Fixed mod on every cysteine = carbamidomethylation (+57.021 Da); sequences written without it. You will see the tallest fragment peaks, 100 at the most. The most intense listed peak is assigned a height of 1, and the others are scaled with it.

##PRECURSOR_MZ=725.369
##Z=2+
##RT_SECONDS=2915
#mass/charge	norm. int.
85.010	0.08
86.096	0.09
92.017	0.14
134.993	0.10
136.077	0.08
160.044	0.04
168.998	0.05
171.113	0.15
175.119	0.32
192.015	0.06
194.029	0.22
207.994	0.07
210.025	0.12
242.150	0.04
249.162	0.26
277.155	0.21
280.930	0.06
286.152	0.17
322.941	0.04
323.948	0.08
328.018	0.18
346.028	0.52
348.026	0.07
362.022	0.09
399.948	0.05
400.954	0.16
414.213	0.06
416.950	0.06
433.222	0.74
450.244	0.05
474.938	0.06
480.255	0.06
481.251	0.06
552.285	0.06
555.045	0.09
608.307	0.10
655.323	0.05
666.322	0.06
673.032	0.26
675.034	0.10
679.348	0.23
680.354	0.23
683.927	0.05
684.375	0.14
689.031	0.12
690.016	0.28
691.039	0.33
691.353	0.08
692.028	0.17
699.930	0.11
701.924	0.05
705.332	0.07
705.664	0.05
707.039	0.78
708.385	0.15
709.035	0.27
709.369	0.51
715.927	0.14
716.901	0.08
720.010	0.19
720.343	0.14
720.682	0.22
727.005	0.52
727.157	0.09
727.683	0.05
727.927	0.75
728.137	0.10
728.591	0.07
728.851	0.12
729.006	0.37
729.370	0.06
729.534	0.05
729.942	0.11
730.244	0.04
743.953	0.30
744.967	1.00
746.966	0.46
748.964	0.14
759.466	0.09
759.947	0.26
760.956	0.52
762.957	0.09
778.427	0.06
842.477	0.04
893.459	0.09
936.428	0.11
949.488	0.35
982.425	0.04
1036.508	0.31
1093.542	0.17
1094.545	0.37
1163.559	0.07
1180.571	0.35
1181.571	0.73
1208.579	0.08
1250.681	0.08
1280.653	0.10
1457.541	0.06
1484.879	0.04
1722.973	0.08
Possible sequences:
1. VAVSGSGNVAQYAAR (probable)
Molecular formula: C61H100N20O21; Theoretical neutral mass: 1448.7372 Da; Explained intensity: 12%; Precursor neutral mass: 1448.723 Da
Fragment annotation: 1180.57 y12+; 949.49 y9+; 175.12 y1+; 1036.51 y10+; 679.35 y6+; 1093.54 y11+; 171.11 b2+; 608.31 y5+; 136.08 imm Y; 1163.56 y12-NH3+; 778.43 y7+; 480.26 y4+

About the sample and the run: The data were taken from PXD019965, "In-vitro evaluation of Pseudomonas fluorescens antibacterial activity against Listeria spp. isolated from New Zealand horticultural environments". The biological source of the sample is Pseudomonas fluorescens. The digest was prepared with trypsin. These spectra were measured on TripleTOF 6600.